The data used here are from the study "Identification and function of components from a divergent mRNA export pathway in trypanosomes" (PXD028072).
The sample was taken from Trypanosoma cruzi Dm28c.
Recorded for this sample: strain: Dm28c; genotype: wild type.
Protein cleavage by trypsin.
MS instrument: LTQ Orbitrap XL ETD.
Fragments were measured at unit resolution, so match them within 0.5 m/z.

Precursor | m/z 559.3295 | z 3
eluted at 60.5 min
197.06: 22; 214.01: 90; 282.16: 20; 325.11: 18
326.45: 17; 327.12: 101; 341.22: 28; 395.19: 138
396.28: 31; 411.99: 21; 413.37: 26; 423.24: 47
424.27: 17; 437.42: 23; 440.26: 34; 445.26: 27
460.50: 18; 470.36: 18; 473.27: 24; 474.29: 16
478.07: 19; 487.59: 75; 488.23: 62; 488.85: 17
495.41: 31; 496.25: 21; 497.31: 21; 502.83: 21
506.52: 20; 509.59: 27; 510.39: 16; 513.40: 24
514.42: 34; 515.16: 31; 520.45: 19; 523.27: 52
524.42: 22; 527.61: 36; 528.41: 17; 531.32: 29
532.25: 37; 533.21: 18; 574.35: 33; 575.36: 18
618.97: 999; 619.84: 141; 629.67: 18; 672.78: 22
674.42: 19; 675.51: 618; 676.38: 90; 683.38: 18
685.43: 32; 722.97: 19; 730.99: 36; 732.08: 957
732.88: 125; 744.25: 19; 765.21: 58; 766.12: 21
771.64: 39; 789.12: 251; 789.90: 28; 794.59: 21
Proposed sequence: VNLLYVTEAVTGIKR
Estimated confidence: secure
Mods: none | Elemental formula: C76H130N20O22 | Theoretical neutral mass: 1674.9669 Da | Share of listed intensity explained: 65% | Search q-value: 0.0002 | From protein: Succinyl-CoA synthetase beta chain (TCDM_04788, V5B0B5) | Species: Trypanosoma cruzi | Measured neutral mass: 1674.967 Da
Peak identities:
y(11)++: 618.97
y(13)++: 732.08
y(12)++: 675.51
y(14)++: 789.12
b(3)+: 327.12
b(2)+: 214.01
b(4)-NH3+: 423.24
b(4)+: 440.26
y(5)+: 574.35
y(4)+: 473.27
y(8)++: 437.42
b(2)-NH3+: 197.06
b(4)-NH3+ 13C: 424.27